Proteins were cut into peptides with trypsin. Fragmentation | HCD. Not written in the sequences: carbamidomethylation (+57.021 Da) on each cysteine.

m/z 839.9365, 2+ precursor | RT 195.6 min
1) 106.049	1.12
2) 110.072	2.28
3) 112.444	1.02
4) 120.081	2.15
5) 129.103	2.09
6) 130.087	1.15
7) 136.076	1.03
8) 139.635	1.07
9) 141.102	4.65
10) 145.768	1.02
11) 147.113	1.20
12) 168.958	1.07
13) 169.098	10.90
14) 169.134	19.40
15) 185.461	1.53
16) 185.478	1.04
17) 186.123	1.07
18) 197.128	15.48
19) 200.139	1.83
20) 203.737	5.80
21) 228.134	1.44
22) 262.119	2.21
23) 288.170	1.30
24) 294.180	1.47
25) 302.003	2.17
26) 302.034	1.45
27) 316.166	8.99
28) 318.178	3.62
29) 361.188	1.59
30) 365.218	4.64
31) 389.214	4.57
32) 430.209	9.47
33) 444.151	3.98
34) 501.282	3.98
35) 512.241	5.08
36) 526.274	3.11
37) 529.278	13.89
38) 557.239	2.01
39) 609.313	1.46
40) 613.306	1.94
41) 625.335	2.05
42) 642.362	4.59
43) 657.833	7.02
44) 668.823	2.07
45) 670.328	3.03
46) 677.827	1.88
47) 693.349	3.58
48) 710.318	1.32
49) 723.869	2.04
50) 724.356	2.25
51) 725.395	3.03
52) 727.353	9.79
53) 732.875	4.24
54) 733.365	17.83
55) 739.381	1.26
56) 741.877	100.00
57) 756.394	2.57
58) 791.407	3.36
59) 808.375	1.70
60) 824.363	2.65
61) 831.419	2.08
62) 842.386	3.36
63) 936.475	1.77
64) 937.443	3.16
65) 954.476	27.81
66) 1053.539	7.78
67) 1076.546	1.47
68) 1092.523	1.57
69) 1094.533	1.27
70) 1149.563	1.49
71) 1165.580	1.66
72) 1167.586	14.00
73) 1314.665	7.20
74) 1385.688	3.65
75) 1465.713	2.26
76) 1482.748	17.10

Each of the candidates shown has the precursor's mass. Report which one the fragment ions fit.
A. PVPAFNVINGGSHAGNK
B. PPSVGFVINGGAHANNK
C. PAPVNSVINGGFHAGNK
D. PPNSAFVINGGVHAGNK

Candidate A: PVPAFNVINGGSHAGNK.

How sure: 99%
Identified fragments: 110.072 H immonium; 120.081 F immonium; 129.103 y1-18; 130.087 y1-17; 141.102 PA-28 internal; 147.113 y1; 169.098 PA internal; 169.134 a2; 197.128 b2; 200.139 IN-28 internal; 228.134 IN internal; 262.119 FN internal; 294.180 b3; 316.166 PAF internal; 318.178 y3; 361.188 FNV internal; 365.218 b4; 389.214 y4; 430.209 PAFN internal; 526.274 y5; 529.278 PAFNV internal; 613.306 y6; 642.362 PAFNVI internal; 657.833 y13^2; 670.328 y7; 693.349 y14^2; 710.318 y8-17; 725.395 b7; 727.353 y8; 732.875 y15-18^2; 733.365 y15-17^2; 741.877 y15^2; 791.407 y16^2; 824.363 y9-17; 831.419 precursor-17^2; 936.475 y10-18; 937.443 y10-17; 954.476 y10; 1053.539 y11; 1167.586 y12; 1314.665 y13; 1385.688 y14; 1465.713 y15-17; 1482.748 y15